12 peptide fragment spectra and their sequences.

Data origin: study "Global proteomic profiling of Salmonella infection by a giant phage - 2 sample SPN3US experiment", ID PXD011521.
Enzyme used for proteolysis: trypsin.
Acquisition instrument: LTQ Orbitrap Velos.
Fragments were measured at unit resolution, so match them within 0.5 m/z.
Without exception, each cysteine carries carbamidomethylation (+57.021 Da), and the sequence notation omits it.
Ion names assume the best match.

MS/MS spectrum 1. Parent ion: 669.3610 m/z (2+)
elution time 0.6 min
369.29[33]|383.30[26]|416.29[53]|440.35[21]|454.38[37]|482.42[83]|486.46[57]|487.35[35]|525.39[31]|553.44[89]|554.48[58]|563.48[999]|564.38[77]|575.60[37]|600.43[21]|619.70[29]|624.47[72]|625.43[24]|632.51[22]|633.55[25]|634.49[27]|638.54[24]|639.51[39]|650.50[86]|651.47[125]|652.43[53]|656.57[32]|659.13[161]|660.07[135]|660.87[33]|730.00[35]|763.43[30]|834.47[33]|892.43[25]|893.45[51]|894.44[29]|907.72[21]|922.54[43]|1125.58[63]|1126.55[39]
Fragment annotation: 563.48 is y11(2+), 1125.58 is y11, 416.29 is y4, 922.54 is b9, 1126.55 is y11 isotope, 834.47 is y8, 763.43 is y7, 600.43 is y6
Match: VLPGHAYIAPGDK (99%)
Precursor mass error: -4.8 ppm | Intensity explained: 44%

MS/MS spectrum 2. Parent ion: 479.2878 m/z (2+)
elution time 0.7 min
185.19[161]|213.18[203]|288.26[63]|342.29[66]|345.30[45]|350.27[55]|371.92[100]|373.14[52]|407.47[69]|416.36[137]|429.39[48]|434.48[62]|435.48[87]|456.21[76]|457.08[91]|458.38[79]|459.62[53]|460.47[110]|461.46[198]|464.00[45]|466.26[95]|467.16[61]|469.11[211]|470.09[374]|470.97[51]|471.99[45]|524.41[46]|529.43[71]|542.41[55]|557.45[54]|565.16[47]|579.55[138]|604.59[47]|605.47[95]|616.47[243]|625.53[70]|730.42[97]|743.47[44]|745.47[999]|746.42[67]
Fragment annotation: 745.47 is y6, 470.09 is prec-18(2+), 616.47 is y5, 213.18 is b2, 185.19 is a2, 416.36 is y3, 529.43 is y4, 746.42 is y6 isotope, 342.29 is b3, 288.26 is y2, 542.41 is b5, 429.39 is b4, 524.41 is b5-18
Match: LVESLQLR (99%)
Precursor mass error: -4.6 ppm | Intensity explained: 54%

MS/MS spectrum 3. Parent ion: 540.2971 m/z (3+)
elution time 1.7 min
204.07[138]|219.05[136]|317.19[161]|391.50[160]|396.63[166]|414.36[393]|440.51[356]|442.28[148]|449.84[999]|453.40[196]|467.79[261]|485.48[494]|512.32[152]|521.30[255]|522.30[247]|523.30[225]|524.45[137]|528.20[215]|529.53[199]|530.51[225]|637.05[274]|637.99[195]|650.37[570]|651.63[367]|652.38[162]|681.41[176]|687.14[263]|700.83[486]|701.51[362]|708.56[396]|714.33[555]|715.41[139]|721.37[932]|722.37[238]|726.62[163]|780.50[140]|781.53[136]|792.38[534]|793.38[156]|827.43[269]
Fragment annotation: 449.84 is b9(2+), 721.37 is y7, 650.37 is y6, 714.33 is b7, 792.38 is y8, 485.48 is b10(2+), 700.83 is y14(2+), 708.56 is b14(2+), 414.36 is b8(2+), 827.43 is b8, 722.37 is y7 isotope, 528.20 is b5, 453.40 is y9(2+), 396.63 is y8(2+), 317.19 is y3, 793.38 is y8 isotope, 715.41 is b7 isotope, 204.07 is y2, 219.05 is b2
Match: FAPVLGEIAADFALGK (99%)
Precursor mass error: -4.4 ppm | Intensity explained: 61%

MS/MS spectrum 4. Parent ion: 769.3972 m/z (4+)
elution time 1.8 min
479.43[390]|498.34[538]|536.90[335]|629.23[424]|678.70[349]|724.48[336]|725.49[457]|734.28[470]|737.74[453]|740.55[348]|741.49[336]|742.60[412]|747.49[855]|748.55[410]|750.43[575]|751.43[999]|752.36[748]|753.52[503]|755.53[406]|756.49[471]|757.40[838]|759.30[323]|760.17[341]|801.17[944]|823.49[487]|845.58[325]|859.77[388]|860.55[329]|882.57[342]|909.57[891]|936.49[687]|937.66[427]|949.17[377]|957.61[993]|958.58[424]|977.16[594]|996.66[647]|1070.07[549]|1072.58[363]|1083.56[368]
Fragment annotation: 957.61 is y9, 801.17 is y15(2+), 909.57 is b16(2+), 747.49 is y7, 936.49 is b9, 996.66 is y18(2+), 1070.07 is y19(2+), 498.34 is b5, 823.49 is b8, 937.66 is b9 isotope, 958.58 is y9 isotope, 748.55 is y7 isotope, 1083.56 is b10, 1072.58 is y10
Match: AIALEPDLIM[+15.9949]FDEPFVGQDPITMGVLVK (90%)
Precursor mass error: -5.2 ppm | Intensity explained: 42%

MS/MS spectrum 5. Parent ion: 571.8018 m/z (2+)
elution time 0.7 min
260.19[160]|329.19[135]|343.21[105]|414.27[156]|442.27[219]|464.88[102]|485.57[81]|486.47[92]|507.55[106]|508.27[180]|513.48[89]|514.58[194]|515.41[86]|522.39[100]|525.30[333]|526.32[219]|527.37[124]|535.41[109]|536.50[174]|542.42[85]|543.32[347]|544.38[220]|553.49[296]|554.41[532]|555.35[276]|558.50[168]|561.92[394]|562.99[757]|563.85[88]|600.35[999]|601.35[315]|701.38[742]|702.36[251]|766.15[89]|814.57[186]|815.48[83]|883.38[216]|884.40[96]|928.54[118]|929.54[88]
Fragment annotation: 600.35 is y5, 562.99 is prec-18(2+), 701.38 is y6, 543.32 is b5, 525.30 is b5-18, 601.35 is y5 isotope, 702.36 is y6 isotope, 442.27 is b4, 883.38 is b8, 814.57 is y7, 260.19 is y2, 414.27 is a4, 329.19 is b3, 522.39 is y9(2+), 884.40 is b8 isotope, 929.54 is y8, 815.48 is y7 isotope
Match: VNDLTPQDLK (99%)
Precursor mass error: -7.7 ppm | Intensity explained: 57%

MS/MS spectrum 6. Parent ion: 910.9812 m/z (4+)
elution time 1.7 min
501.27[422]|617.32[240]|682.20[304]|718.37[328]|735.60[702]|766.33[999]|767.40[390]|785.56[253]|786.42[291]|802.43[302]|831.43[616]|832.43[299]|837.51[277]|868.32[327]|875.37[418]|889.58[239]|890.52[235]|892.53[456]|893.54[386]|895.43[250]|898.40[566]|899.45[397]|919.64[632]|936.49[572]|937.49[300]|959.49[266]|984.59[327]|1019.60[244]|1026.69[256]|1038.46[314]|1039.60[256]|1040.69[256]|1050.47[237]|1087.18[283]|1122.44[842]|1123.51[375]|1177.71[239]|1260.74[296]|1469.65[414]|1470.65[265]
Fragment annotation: 766.33 is b8, 1122.44 is b11, 735.60 is y13(2+), 919.64 is y17(2+), 831.43 is y7, 936.49 is b10, 1469.65 is y13, 767.40 is b8 isotope, 1123.51 is b11 isotope, 718.37 is y6, 937.49 is b10 isotope, 832.43 is y7 isotope, 837.51 is b9, 1470.65 is y13 isotope, 1019.60 is y19(2+), 617.32 is y5
Match: QAGEPLGIAVWPVGLDAEPTAVPVQQSVITAEIER (90%)
Precursor mass error: -5.3 ppm | Intensity explained: 50%

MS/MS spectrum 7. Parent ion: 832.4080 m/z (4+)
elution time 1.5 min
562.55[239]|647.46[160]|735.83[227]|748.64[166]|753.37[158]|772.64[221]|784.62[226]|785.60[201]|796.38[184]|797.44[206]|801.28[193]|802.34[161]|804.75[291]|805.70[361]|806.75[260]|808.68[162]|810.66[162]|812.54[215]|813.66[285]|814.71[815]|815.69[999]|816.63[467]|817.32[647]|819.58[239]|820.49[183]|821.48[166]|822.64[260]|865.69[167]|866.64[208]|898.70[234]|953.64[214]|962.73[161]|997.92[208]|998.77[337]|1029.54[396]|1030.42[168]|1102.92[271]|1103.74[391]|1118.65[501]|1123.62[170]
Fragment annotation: 1102.92 is b18(2+) or y18(2+), 997.92 is y16(2+), 1123.62 is y9, 865.69 is y21(3+), 748.64 is y12(2+), 962.73 is y15(2+), 647.46 is y5
Match: LKNDFDLEM[+15.9949]PIAEWLDKEPELHEETLR (90%)
Precursor mass error: -4.4 ppm | Intensity explained: 12%

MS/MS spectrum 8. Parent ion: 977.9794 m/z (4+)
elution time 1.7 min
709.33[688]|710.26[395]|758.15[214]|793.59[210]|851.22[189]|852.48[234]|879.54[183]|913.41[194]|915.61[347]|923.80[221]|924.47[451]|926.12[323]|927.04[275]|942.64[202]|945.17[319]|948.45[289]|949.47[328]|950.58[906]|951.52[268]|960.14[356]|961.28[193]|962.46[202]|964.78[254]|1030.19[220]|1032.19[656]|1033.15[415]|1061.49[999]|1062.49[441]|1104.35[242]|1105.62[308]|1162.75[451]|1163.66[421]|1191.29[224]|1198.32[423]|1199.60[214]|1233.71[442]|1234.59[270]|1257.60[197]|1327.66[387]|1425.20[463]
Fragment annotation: 1061.49 is b10, 709.33 is y6, 1032.19 is y19(2+), 1162.75 is y21(2+), 1233.71 is y23(2+), 1062.49 is b10 isotope, 1198.32 is y22(2+), 710.26 is y6 isotope, 926.12 is y17(2+), 1105.62 is y20(2+), 948.45 is b9, 852.48 is y16(2+), 1030.19 is b19(2+), 758.15 is b14(2+), 793.59 is b15(2+), 1257.60 is b12, 879.54 is y8
Match: AIHPLTGEEIPVWAANFVLM[+15.9949]EYGTGAVM[+15.9949]AVPGHDQR (90%)
Precursor mass error: -3.6 ppm | Intensity explained: 48%

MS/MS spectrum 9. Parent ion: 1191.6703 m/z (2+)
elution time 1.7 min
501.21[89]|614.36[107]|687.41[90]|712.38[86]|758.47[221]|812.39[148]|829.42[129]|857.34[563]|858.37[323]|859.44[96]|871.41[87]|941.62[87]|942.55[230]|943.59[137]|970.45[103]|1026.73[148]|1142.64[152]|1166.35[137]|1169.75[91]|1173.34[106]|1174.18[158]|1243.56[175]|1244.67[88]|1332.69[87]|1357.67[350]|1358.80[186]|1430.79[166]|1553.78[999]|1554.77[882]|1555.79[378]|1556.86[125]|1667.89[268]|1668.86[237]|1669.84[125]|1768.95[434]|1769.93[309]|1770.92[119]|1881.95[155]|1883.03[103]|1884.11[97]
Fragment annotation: 1553.78 is y15, 1554.77 is y15 isotope, 1768.95 is y17, 1357.67 is y13, 1769.93 is y17 isotope, 1667.89 is y16, 1668.86 is y16 isotope, 942.55 is y9, 758.47 is y7, 1358.80 is y13 isotope, 1243.56 is y12, 1881.95 is y18, 1142.64 is y11, 812.39 is b8-17, 1026.73 is y20(2+), 943.59 is y9 isotope, 829.42 is b8, 614.36 is b6, 1883.03 is y18 isotope, 687.41 is y6, 501.21 is b5, 1244.67 is y12 isotope, 871.41 is y8, 941.62 is y18(2+)
Match: ACVGIITNPVNTTVAIAAEVLKK (99%)
Precursor mass error: -3.8 ppm | Intensity explained: 68%

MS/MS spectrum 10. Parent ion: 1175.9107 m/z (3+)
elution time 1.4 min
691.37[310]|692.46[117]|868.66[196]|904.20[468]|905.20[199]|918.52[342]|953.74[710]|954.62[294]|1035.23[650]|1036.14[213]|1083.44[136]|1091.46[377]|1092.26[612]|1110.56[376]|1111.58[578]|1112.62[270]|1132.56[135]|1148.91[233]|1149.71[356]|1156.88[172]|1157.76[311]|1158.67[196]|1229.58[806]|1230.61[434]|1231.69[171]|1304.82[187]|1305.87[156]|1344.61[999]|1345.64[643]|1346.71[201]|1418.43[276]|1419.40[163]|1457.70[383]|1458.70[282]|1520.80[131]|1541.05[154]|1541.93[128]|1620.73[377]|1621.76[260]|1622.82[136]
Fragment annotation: 1344.61 is y13, 1229.58 is y12, 953.74 is b18(2+), 1035.23 is b19(2+), 1345.64 is y13 isotope, 904.20 is b17(2+), 1230.61 is y12 isotope, 1457.70 is y14, 1091.46 is b20(2+), 1620.73 is y15, 918.52 is y9, 691.37 is y7, 1418.43 is b26(2+), 1621.76 is y15 isotope, 1148.91 is b21(2+), 868.66 is b16(2+), 1304.82 is b24(2+), 1541.05 is b29(2+), 1132.56 is y11, 1520.80 is b13, 692.46 is y7 isotope
Match: NPALITM[+15.9949]FDRPTFSAGAVYIDPDVNISGTSPSR (90%)
Precursor mass error: -4.1 ppm | Intensity explained: 62%

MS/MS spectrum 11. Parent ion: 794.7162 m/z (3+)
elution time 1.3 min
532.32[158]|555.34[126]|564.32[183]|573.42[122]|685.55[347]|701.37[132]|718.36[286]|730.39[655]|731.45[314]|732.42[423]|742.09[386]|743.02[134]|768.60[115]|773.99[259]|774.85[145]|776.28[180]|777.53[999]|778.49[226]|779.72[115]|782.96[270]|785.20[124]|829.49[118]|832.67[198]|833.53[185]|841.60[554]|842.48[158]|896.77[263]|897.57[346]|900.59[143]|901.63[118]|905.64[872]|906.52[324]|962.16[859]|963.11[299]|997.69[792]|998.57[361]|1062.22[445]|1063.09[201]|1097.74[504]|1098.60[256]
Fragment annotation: 777.53 is y12(2+), 905.64 is y14(2+), 962.16 is y15(2+), 997.69 is y16(2+), 841.60 is y13(2+), 1097.74 is y18(2+), 1062.22 is y17(2+), 732.42 is y18(3+), 742.09 is y11(2+), 685.55 is y10(2+), 564.32 is y4, 900.59 is b9, 701.37 is b7, 573.42 is b6, 829.49 is b8
Match: TSAEALQQAIDDNFWKPEYR (99%)
Precursor mass error: -0.8 ppm | Intensity explained: 54%

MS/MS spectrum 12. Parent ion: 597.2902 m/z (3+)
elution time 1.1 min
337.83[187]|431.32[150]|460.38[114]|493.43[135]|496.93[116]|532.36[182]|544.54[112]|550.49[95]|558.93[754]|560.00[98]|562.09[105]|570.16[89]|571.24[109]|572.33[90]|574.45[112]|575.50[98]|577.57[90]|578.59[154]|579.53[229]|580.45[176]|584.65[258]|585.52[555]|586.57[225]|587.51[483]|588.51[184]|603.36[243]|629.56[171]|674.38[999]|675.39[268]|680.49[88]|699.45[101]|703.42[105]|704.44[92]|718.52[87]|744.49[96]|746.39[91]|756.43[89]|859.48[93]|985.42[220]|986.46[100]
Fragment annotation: 674.38 is y6, 558.93 is b9(2+), 675.39 is y6 isotope, 985.42 is b8, 337.83 is y6(2+), 431.32 is y4-17, 493.43 is b8(2+), 460.38 is y8(2+), 574.45 is y10(2+), 986.46 is b8 isotope, 756.43 is b6, 718.52 is y12(2+)
Match: ILQQCLDNMPEGPFK (99%)
Precursor mass error: -2.8 ppm | Intensity explained: 42%